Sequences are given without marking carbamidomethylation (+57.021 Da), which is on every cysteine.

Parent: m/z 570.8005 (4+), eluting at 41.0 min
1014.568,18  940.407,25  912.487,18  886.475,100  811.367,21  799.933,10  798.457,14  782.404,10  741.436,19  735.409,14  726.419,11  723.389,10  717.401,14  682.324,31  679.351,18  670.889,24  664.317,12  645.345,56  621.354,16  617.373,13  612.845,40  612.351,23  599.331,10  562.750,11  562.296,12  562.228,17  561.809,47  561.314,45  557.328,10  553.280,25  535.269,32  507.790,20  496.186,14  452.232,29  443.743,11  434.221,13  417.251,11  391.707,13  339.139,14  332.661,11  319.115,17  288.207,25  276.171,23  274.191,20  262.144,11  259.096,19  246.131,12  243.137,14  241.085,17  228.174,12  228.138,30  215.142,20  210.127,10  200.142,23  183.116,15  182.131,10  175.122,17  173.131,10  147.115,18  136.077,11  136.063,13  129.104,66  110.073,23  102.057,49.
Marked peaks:
- y1+ +R, 175.122
- y2+ +L, 288.207
- y3+ +E, 417.251
- y5+ +TV, 617.373
- y8+ +PGD, 886.475
- y8++, 443.743
- y9+ +K, 1014.568
- y9++, 507.790
- y10++ +V, 557.328
- y11++ +Q, 621.354
- y12++ +V, 670.889
- y13++ +E, 735.409
- y14++ +E, 799.933
- b5+, 452.232
- b6+ +T, 553.280
- b7+ +E, 682.324
- b8+ +E, 811.367
- b9+ +E, 940.407
- y11-H2O++, 612.351
- y11-NH3++, 612.845
- b5-H2O+, 434.221
- b6-H2O+, 535.269
- b7-H2O+, 664.317
- b7-H2O++, 332.661
- VQ-CO internal, 200.142
- LT internal, 215.142
- VQ internal, 228.138
- VK internal, 228.174
- EE-H2O internal, 241.085
- EL internal, 243.137
- EE internal, 259.096
- Imm-E, 102.057
- Imm-H, 110.073
ID: HGGSLTEEEVQVKPGDTVELR (confidence 0.99)
Elemental formula: C96H158N28O36; Share of listed intensity explained: 56%; Cleavages seen: 13 of 20; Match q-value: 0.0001; From protein: tRNA pseudouridine synthase B (truB, A0A2X0QRZ1); Protein's organism: Brochothrix thermosphacta; Observed mass: 2279.173 Da

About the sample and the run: Experimental condition: material: bacterial cells; medium: meat simulation medium; time: exponential growth phase. The enzyme used for digestion was trypsin. Instrument: Q Exactive HF-X (fragmentation by HCD).